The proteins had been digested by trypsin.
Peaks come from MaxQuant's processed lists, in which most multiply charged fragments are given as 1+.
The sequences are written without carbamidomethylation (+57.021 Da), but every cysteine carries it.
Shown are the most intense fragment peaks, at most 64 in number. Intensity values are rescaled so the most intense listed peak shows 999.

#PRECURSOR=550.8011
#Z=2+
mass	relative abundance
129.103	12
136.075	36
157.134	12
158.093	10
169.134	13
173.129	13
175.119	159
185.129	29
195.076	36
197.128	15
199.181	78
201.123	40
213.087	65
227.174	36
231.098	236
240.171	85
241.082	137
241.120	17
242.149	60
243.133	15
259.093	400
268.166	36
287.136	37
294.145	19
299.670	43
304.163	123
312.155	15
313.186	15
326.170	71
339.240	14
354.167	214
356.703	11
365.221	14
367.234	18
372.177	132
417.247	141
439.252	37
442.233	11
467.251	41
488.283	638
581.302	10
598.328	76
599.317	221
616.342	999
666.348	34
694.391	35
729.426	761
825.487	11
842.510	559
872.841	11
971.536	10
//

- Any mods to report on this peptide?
  No modification to report.

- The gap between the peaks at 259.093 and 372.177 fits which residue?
  Spacing 113.084 -> leucine or isoleucine (L/I), residue mass 113.084.

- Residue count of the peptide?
  It contains 9 residues.

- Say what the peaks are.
  AI-CO internal (157.134), y1-NH3 (158.093), y1 (175.119), AI internal (185.129), LL-CO internal (199.181), LL internal (227.174), a2 (231.098), b2-H2O (241.082), LQ internal (242.149), EL internal (243.133), b2 (259.093), y2-NH3 (287.136), y5-H2O++ (299.670), y2 (304.163), LQA internal (313.186), b3-H2O (354.167), y6-NH3++ (356.703), b3 (372.177), y3 (417.247), QAIE internal (442.233), b4-H2O (467.251), y4 (488.283), y5-H2O (598.328), y5-NH3 (599.317), y5 (616.342), b6-H2O (666.348), y6 (729.426), y7-NH3 (825.487), y7 (842.510)

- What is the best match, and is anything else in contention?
  EELLQAIER
Confidence in the match: 99%
Not ruled out: none

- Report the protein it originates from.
  Protein strawberry notch isoform X1 (LOC113494396, A0A7E5VJK9, Trichoplusia ni), residues 834 to 842.